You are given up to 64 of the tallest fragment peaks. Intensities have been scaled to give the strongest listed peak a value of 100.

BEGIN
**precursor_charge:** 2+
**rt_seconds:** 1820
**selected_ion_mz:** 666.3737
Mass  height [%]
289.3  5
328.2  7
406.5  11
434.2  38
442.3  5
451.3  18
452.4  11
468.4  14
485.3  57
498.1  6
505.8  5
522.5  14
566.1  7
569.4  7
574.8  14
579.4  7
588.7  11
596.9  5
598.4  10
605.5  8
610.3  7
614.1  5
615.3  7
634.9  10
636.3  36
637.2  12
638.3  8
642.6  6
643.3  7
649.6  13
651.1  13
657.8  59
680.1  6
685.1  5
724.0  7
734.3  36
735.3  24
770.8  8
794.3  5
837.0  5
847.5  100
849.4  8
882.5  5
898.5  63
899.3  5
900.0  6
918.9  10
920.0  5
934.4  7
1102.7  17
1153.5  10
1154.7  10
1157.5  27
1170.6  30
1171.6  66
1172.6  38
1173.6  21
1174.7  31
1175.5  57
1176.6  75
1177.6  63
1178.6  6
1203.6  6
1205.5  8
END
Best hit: (tmtpro)-EYHLPVNR (very strong, 98%)
Mods: a TMTpro tag on the N-terminus; Elemental formula: C54[13C]7H95N15[15N]2O16; Monoisotopic mass: 1330.7318 Da; Share of listed intensity explained: 29%; Protein match: Galactose mutarotase (Galm, Q8K157); Observed mass: 1330.733 Da; Residues the ladder does not order: Y2-H3, P5-V6
Identified fragments: b1 = 434.2, y4 = 485.3, b6 2+ = 522.5, a2 = 569.4, y5 = 598.4, b3 = 734.3, b4 = 847.5, y7 = 898.5, y7 isotope = 899.3, b7 = 1157.5

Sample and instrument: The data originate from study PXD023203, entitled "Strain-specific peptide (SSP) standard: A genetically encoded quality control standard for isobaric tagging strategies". Source organism: Mus musculus. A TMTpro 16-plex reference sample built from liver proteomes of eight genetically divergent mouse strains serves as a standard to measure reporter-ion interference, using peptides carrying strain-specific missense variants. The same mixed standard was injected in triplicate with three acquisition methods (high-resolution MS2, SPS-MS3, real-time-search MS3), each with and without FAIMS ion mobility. The sample: material: liver; mixed channels: liver from 8 mouse strains (129S1/SvImJ, A/J, C57BL/6J, CAST/EiJ, NOD/ShiLtJ, NZO/HlLtJ, PWK/PhJ, WSB/EiJ). The protease here was trypsin. MS2 spectra: CID, acquired on Orbitrap Eclipse. Low-resolution MS/MS; allow 0.5 m/z on fragment masses.